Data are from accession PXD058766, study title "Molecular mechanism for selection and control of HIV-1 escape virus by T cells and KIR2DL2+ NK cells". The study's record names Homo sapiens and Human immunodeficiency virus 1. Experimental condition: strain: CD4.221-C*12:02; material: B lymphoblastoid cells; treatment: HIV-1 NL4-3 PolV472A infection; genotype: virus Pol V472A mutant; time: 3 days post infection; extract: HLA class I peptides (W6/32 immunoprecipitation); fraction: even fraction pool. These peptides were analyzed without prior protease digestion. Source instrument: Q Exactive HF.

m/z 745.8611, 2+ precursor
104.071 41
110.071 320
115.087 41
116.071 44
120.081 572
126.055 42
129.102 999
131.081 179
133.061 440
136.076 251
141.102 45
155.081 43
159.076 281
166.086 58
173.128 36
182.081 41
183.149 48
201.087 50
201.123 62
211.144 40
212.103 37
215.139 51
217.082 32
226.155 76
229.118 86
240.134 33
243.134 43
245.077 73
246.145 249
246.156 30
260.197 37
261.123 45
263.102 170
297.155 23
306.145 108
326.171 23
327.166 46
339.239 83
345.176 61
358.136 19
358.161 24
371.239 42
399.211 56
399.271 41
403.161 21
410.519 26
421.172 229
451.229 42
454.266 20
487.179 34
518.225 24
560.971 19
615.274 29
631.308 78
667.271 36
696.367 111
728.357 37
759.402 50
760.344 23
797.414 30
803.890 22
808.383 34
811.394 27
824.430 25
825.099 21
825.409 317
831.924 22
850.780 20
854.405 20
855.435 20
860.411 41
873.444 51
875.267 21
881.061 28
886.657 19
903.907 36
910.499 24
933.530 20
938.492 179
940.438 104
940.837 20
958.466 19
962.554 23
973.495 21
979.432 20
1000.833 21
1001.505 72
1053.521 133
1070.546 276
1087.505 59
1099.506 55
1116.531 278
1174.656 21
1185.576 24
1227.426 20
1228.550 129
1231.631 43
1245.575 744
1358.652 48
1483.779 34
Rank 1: SAFDPLKNQDEIN, 99%
Calculated monoisotopic mass: 1489.7049 Da
Precursor mass error: +1.9 ppm
Bond coverage: 11 of 12
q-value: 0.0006
From protein: Protein TFG (TFG, Q92734)
Organism: Homo sapiens
Precursor neutral mass: 1489.708 Da
Order not fixed by the main ion series: S1-A2
What each peak is:
F immonium 120.081
a2+ 131.081
y1+ 133.061
b2+ 159.076
PL-CO internal 183.149
PL internal 211.144
EI-CO internal 215.139
DE-CO internal 217.082
y2-NH3+ 229.118
EI internal 243.134
DE internal 245.077
y2+ 246.145
FD internal 263.102
b3+ 306.145
DPL internal 326.171
PLK internal 339.239
NQD internal 358.136
y3-NH3+ 358.161
b4-H2O+ 403.161
b4+ 421.172
DPLK internal 454.266
NQDE internal 487.179
b5+ 518.225
b6+ 631.308
PLKNQD internal 696.367
b7+ 759.402
b8-H2O+ 855.435
y7+ 860.411
b8+ 873.444
y8+ 973.495
b9+ 1001.505
y9-NH3+ 1053.521
y9+ 1070.546
b10-NH3+ 1099.506
b10+ 1116.531
y10+ 1185.576
b11-NH3+ 1228.550
b11+ 1245.575
b12+ 1358.652